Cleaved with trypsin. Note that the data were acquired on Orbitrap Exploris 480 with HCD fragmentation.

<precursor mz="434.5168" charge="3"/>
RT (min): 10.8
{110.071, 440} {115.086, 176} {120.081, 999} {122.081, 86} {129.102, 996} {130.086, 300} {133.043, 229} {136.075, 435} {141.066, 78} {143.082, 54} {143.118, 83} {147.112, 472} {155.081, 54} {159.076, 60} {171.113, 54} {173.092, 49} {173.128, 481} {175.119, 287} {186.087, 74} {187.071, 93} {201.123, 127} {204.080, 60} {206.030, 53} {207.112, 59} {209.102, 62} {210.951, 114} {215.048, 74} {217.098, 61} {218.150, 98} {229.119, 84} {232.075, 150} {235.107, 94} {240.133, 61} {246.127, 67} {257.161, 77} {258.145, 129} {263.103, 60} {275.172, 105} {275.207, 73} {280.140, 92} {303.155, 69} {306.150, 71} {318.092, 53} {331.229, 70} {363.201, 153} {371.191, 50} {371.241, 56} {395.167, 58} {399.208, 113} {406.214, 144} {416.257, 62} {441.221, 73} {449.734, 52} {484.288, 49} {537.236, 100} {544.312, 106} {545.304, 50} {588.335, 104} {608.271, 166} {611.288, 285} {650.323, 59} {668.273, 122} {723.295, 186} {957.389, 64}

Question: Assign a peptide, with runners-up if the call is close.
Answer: AC[Carbamidomethyl]IDAC[Carbamidomethyl]PDSHR (prob. 99%)

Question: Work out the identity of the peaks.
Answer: y1 at 175.119, y3 at 399.208, y5 at 611.288, y5 2+ at 306.150, y8 at 957.389, b2 at 232.075, a2 at 204.080, immonium H at 110.071, immonium C(cam) at 133.043

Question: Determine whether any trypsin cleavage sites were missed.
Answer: None.